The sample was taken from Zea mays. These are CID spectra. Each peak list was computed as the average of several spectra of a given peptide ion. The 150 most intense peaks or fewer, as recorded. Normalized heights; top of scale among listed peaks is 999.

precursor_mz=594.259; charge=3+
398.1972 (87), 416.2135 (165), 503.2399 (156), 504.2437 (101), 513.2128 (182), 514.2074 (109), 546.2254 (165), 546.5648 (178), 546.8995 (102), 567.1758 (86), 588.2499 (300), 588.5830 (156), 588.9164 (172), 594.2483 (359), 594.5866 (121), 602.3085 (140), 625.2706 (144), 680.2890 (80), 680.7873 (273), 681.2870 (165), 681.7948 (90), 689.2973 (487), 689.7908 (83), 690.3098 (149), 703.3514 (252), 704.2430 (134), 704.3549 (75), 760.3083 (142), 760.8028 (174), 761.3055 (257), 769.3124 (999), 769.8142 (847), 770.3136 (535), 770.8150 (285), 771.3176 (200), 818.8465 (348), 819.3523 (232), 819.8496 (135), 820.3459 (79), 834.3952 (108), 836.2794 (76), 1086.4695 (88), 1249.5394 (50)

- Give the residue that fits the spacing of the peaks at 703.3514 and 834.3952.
  They sit 131.0438 apart, and that matches methionine (M) (residue mass 131.0405).

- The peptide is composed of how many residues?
  The peptide is 16 residues long.

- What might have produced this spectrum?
  1. GSVC[Carbamidomethyl]QYDHMTVSPDGK | confident, 99%

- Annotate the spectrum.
  398.1972 y4-H2O, 416.2135 y4, 503.2399 y5, 504.2437 y5 M+1, 513.2128 y13^3, 514.2074 b5-H2O, 546.2254 y14^3, 546.5648 y14^3 M+1, 546.8995 y14^3 M+2, 567.1758 int C[Carbamidomethyl]QYD, 588.2499 parent-H2O^3, 588.5830 parent-H2O^3 M+1, 588.9164 parent-H2O^3 M+2, 594.2483 parent^3, 594.5866 parent^3 M+1, 602.3085 y6, 625.2706 y11^2, 680.2890 y12-H2O^2, 680.7873 y12-NH3^2, 681.2870 y12-NH3^2 M+1, 681.7948 y12-NH3^2 M+2, 689.2973 y12^2, 689.7908 y12^2 M+1, 703.3514 y7, 704.3549 y7 M+1, 760.3083 y13-H2O^2, 760.8028 y13-NH3^2, 761.3055 y13-NH3^2 M+1, 769.3124 y13^2, 769.8142 y13^2 M+1, 770.3136 y13^2 M+2, 770.8150 y13^2 M+3, 818.8465 y14^2, 819.3523 y14^2 M+1, 819.8496 y14^2 M+2, 820.3459 y14^2 M+3, 834.3952 y8, 1086.4695 y10, 1249.5394 y11